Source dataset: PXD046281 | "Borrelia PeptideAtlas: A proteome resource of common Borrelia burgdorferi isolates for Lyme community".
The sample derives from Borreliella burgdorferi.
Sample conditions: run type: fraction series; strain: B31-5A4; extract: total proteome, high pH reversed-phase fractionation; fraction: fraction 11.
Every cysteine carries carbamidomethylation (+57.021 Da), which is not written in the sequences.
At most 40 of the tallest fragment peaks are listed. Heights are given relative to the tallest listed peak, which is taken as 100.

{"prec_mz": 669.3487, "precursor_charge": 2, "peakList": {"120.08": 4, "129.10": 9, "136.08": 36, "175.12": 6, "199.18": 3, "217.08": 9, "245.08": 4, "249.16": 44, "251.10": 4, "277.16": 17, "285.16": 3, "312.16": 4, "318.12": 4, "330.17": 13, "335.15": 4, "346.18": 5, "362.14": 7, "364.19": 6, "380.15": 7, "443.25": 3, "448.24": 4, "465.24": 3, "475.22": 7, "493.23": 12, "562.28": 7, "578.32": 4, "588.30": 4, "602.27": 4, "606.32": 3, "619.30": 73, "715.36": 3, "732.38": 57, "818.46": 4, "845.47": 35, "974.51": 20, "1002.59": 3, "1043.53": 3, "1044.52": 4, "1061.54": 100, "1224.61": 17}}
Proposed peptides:
1. IYSELIGNLCR: near certain
Modified residues: only the fixed ones | Mass error: +1.4 ppm | Cleavages seen: 10 of 10 | Observed mass: 1336.683 Da
Marked peaks:
136.08  immonium Y
175.12  y1
217.08  internal-SE
249.16  a2
251.10  internal-YS
277.16  b2
285.16  internal-IGN
312.16  internal-SEL-H2O
318.12  y2-NH3
330.17  internal-SEL
335.15  y2
346.18  b3-H2O
362.14  internal-YSE-H2O
364.19  b3
380.15  internal-YSE
443.25  internal-SELI
448.24  y3
465.24  a4
475.22  b4-H2O
493.23  b4
562.28  y4
578.32  a5
588.30  b5-H2O
602.27  y5-NH3
606.32  b5
619.30  y5
715.36  y6-NH3
732.38  y6
845.47  y7
974.51  y8
1043.53  y9-H2O
1044.52  y9-NH3
1061.54  y9
1224.61  y10